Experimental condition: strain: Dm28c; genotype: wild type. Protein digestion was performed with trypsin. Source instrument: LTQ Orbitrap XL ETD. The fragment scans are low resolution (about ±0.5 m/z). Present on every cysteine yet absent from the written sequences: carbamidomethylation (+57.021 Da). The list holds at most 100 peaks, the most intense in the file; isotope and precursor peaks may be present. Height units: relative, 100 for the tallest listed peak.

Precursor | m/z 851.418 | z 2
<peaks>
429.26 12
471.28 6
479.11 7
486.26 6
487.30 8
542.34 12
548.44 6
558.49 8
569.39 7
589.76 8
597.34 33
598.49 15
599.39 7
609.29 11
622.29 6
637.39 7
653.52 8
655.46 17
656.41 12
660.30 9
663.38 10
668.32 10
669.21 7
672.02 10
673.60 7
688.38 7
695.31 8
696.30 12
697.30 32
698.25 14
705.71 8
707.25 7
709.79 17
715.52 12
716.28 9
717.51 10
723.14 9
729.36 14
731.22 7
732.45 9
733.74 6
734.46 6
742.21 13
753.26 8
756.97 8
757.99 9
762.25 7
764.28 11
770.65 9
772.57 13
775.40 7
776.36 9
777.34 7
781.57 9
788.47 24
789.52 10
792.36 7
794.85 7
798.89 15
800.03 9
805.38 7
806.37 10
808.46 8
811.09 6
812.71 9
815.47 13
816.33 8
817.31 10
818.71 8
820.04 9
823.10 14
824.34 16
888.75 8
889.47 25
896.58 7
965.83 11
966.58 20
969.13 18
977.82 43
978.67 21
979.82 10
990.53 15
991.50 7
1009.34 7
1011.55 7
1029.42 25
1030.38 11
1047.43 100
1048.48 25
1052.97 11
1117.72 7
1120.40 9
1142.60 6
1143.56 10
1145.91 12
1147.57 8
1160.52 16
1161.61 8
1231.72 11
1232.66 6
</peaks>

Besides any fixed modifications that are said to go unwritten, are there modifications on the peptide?
No reportable modification.

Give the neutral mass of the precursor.
M = (m/z − 1.00728) × 2 = 1700.821 Da.

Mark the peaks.
y5+ 487.30, y6+ 558.49, y8+ 788.47, y9+ 889.47, y10+ 990.53, y11+ 1047.43, y12+ 1160.52, y13+ 1231.72, b4+ 471.28, b5+ 542.34, b6+ 655.46, y12-H2O+ 1142.60, y12-NH3+ 1143.56, b6-H2O+ 637.39, b9-H2O+ 896.58, b10-H2O+ 1011.55, y8+ iso1 789.52, y10+ iso1 991.50, y11+ iso1 1048.48, y12+ iso1 1161.61, y13+ iso1 1232.66

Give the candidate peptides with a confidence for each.
LLDEALGTTDDAASGPR, 99%